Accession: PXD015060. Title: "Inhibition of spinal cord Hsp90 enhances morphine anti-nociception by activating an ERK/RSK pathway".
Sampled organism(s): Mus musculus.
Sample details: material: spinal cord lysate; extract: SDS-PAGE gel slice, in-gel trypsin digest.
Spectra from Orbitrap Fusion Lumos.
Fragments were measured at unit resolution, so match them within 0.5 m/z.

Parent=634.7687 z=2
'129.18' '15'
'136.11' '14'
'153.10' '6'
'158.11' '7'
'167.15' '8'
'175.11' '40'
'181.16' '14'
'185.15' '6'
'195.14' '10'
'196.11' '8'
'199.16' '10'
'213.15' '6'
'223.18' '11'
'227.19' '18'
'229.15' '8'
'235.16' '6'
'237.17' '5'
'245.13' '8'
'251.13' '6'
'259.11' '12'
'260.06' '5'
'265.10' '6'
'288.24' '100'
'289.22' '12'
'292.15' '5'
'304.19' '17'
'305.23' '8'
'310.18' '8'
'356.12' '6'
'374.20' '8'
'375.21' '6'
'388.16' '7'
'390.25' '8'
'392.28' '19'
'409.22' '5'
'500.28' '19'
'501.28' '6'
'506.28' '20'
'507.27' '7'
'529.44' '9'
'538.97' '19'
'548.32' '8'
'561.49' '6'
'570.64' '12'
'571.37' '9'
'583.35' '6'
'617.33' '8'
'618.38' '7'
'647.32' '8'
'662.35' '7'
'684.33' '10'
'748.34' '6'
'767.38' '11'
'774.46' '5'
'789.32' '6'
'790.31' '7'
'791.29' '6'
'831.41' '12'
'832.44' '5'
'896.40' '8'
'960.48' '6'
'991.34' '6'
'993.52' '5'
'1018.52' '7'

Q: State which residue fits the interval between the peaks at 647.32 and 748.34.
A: Difference 101.02, in line with threonine (T) (residue mass 101.05).

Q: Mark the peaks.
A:
158.11 y1-17
175.11 y1
227.19 b2-18
245.13 b2
288.24 y2
356.12 b3-18
374.20 b3
500.28 y4
501.28 y4 13C
561.49 y9^2
647.32 y5
748.34 y6

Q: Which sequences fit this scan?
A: M(ox)PEM(ox)TM(ox)PDIR, 99%

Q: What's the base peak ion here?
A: The ion y2 gives the peak at m/z 288.24; it corresponds to the last 2 residues (IR), charge 1+.

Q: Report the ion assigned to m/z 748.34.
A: m/z 748.34 is assigned as y6, that is, the last 6 residues (TMPDIR), charge 1+.

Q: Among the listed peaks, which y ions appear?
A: y1, y2, y4, y5, y6 and y9.

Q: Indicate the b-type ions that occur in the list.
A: b2 and b3.